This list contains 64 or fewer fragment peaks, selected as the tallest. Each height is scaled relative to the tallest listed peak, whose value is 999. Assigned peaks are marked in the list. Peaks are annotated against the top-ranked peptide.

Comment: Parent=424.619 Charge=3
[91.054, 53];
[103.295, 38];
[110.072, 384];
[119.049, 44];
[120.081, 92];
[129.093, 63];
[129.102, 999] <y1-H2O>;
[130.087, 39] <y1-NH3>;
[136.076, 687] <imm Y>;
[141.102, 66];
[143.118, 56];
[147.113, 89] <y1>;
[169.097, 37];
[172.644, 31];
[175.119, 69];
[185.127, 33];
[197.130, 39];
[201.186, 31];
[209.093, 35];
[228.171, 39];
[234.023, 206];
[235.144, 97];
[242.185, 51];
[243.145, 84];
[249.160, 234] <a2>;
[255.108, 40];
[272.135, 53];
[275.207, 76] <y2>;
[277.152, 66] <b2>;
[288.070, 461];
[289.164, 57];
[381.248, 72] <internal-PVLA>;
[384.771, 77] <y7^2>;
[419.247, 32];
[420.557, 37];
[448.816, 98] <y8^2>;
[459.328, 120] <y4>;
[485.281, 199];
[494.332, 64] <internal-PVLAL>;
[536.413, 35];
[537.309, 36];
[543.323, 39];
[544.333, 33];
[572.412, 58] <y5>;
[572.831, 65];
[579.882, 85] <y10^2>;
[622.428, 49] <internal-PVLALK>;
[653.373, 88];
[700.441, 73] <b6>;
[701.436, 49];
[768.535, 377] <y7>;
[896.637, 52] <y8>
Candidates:
1. LYVKPVLALKK, probability 0.99
Elemental formula: C63H110N14O13 | Intensity explained: 54% | Protein: Phosphoribosylformylglycinamidine cyclo-ligase (purM, P67721) | Protein positions: 224-234 | Species: Staphylococcus aureus | Precursor neutral mass: 1270.835 Da | Residues the ladder does not order: P5-V6, A8-L9

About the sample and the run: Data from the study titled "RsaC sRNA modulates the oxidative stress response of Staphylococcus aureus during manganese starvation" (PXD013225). Organism: Staphylococcus aureus. Recorded for this sample: material: cytoplasmic proteins; method: label-free nanoLC-MS/MS. Proteolytic enzyme: trypsin.